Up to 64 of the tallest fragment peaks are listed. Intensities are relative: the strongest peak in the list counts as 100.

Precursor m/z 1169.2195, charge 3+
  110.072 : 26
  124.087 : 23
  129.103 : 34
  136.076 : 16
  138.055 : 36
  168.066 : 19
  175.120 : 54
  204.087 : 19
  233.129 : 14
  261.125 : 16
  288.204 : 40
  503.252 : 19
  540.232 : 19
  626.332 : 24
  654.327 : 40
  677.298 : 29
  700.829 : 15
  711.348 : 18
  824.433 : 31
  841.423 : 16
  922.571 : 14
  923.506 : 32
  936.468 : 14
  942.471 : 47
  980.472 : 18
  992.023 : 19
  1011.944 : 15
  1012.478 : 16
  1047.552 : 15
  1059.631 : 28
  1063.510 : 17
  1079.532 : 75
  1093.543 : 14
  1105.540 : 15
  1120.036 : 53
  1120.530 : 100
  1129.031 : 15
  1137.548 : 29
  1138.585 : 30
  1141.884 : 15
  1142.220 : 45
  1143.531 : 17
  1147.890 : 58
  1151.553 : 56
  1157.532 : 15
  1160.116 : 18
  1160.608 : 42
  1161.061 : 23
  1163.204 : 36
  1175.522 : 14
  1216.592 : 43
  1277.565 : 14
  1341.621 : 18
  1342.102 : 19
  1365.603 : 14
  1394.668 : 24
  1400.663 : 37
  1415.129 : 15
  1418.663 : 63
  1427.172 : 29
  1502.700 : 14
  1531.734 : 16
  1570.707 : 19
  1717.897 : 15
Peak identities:
y1 +R	175.12
y2 +L	288.20
y6	841.42
y7 +T	942.47
y8 +H	1079.53
y9 +H	1216.59
y10 +W(+15.99)	1418.66
b2 +YP	261.13
b4 +IE	503.25
b8	923.51
b10 +TN	1138.59
y10-H2O	1400.66
y10-H2O^2	700.83
y17-H2O^2	1175.52
a2	233.13
parent-H2O^3	1163.20
imm(H)	110.07
imm(Y)	136.08
Likeliest peptide: YPIEHGIITNW(+31.99)DDMEKIW(+15.99)HHTFYNELR [35%]
Precursor neutral mass: 3504.637 Da

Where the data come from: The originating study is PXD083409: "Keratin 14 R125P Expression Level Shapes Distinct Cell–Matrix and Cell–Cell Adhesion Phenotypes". The sample under study is from Homo sapiens. Recorded for this sample: material: integrin adhesion complexes from keratinocytes; time: 72 h culture; extract: DTBP-crosslinked integrin adhesion complex isolation, in-gel trypsin digestion. Proteins were proteolysed with trypsin. Source instrument: Q Exactive HF.